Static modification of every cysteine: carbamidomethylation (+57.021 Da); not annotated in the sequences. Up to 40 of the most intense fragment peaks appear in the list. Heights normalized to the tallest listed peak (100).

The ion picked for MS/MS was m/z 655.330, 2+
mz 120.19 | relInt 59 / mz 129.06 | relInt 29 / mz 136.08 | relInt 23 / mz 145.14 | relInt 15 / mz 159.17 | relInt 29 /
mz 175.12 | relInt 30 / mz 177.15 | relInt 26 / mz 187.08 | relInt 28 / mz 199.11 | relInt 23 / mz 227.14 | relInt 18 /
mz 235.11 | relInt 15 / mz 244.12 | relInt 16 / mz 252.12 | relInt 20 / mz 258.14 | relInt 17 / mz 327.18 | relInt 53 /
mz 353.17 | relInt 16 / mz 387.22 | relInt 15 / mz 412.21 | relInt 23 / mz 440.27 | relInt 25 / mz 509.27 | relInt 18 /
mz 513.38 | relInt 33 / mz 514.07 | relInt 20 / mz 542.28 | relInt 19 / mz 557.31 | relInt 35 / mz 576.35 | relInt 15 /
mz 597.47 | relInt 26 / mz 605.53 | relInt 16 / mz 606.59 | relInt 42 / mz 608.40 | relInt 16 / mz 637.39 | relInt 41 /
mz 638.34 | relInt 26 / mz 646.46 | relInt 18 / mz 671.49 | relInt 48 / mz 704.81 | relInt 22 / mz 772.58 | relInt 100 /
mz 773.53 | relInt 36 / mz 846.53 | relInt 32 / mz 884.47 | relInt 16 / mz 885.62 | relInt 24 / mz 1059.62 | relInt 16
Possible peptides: {"DAGT(ph)ITGLNVLR": "near certain"}
Elemental formula: C52H93N16O21P; Calculated monoisotopic mass: 1308.6439 Da; Share of listed intensity explained: 49%; Backbone bonds with an ion: 6 of 11; Neutral mass: 1308.645 Da
Assigned peaks: {"y1": 175.12, "y6": 671.49, "y7": 772.58, "y8": 885.62, "b2": 187.08, "b3": 244.12, "y5-NH3": 597.47, "y10-H3PO4²⁺": 513.38, "b3-NH3": 227.14, "b4-H3PO4": 327.18, "b5-H3PO4": 440.27, "a2": 159.17, "y3 or y7²⁺": 387.22, "p-H3PO4²⁺": 606.59, "p-H2O²⁺": 646.46, "y7 isotope": 773.53}

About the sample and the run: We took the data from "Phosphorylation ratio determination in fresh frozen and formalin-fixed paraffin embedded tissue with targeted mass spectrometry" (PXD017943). The sample material stems from Homo sapiens. Experimental condition: material: fresh frozen brain tissue; clinical group: normal brain. Instrument | Orbitrap Fusion Lumos. MS2 resolution: low (0.5 m/z tolerance).